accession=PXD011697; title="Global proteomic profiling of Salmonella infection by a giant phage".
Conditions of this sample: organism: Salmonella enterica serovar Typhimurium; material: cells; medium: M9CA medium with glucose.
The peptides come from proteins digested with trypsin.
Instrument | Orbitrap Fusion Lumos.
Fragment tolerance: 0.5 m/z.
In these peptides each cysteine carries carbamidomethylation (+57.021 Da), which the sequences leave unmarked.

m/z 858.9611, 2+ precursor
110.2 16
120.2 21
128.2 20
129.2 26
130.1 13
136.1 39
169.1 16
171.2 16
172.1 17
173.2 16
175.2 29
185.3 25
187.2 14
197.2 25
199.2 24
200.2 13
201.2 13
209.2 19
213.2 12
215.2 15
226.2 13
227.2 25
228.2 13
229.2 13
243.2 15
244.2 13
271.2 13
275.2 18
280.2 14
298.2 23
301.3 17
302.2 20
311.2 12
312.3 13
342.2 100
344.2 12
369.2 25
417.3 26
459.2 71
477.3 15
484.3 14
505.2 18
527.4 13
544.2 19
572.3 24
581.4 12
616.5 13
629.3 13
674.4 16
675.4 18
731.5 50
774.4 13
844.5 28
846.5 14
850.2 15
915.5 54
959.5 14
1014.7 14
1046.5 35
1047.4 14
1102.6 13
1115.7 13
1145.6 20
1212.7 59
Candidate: [+42.0106]-LADYPTVAIGGISLER (85%)
Mods: acetylation on the N-terminus; Molecular formula: C77H125N19O25; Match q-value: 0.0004; Order taken from the database: L1-A2, G11-S13, L14-E15
Interpreted peaks:
* 342.2 = b3
* 1212.7 = y12
* 915.5 = y9
* 731.5 = y7
* 136.1 = imm(Y)
* 175.2 = y1
* 844.5 = y8
* 417.3 = y3
* 227.2 = b2
* 199.2 = a2
* 128.2 = a1
* 209.2 = b2-H2O
* 505.2 = b4
* 675.4 = a6
* 674.4 = y6
* 850.2 = parent-H2O 2+
* 477.3 = a4
* 1014.7 = y10
* 774.4 = a7
* 1115.7 = y11